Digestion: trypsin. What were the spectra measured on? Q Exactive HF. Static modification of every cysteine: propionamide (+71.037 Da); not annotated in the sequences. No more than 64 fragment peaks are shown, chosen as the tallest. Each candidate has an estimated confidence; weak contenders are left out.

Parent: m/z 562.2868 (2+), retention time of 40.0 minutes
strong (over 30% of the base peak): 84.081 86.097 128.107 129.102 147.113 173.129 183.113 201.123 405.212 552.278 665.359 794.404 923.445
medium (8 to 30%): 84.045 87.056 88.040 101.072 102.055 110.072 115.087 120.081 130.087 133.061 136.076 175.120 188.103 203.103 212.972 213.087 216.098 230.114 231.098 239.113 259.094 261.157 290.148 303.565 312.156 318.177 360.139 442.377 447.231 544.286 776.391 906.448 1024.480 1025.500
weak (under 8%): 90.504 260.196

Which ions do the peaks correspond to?
147.113 = y1, 261.157 = y2, 318.177 = y3, 405.212 = y4, 552.278 = y5, 665.359 = y6, 794.404 = y7, 923.445 = y8, 201.123 = b2, 129.102 = y1-H2O, 130.087 = y1-NH3, 776.391 = y7-H2O, 183.113 = b2-H2O, 312.156 = b3-H2O, 173.129 = a2, 203.103 = internal TE-CO, 213.087 = internal TE-H2O, 231.098 = internal TE, 259.094 = internal EE, 360.139 = internal TEE, 84.045 = immonium E-H2O, 84.081 = immonium K-NH3, 86.097 = immonium L/I, 87.056 = immonium N, 102.055 = immonium E, 120.081 = immonium F

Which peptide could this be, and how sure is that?
VTEELFSGNK
P(correct): 99%
Other possibilities: -

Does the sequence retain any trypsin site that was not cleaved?
No missed sites.

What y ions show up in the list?
y1, y2, y3, y4, y5, y6, y7 and y8.